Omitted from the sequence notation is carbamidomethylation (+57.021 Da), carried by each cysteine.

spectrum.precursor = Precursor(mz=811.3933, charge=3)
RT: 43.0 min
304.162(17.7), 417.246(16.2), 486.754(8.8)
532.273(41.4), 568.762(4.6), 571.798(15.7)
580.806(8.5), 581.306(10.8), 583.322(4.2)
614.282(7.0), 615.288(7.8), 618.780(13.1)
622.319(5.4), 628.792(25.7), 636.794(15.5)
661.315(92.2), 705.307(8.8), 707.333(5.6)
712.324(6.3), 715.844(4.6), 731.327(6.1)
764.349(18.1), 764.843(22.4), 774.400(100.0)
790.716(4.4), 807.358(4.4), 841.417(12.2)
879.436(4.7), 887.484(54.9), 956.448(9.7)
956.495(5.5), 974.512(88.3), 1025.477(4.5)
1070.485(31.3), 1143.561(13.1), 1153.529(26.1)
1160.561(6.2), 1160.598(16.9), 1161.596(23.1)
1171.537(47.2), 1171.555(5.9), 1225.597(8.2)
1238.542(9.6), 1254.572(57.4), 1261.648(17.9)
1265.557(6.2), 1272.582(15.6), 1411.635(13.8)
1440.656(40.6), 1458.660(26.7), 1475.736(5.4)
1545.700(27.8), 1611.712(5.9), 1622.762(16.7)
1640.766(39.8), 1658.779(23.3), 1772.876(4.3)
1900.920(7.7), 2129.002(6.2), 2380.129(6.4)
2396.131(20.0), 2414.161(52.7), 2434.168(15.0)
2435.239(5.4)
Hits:
1) SRPNASLDDNTTWSLIEDIER	high
Elemental formula: C102H162N30O39
Precursor error: -1.4 ppm
Matched intensity: 76%
Bonds covered: 12 of 20
Organism: Caulobacter vibrioides
Neutral mass: 2431.158 Da
Residues the ladder does not order: S1-D8, E20-R21
Ions assigned: 304.162 y2, 417.246 y3, 532.273 y4, 661.315 y5, 774.400 y6, 887.484 y7, 974.512 y8, 1160.598 y9, 580.806 y9 2+, 1261.648 y10, 841.417 b8, 956.448 b9, 1070.485 b10, 1171.537 b11, 1272.582 b12, 636.794 b12 2+, 1458.660 b13, 1545.700 b14, 1658.779 b15, 1900.920 b17, 2129.002 b19, 956.495 y8-H2O, 1143.561 y9-NH3, 571.798 y9-H2O 2+, 622.319 y10-H2O 2+, 1153.529 b11-H2O, 1254.572 b12-H2O, 1440.656 b13-H2O, 764.349 b14-H2O 2+, 764.843 b14-NH3 2+, 1640.766 b15-H2O, 581.306 y9 2+ 13C, 1161.596 y9 13C

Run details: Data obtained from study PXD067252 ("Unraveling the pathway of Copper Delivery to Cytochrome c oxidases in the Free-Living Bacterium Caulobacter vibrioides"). The sample is from Caulobacter vibrioides NA1000. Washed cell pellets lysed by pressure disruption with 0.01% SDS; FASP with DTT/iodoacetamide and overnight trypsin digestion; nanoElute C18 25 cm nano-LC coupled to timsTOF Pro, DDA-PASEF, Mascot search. The sample was digested using trypsin. What were the spectra measured on? timsTOF Pro.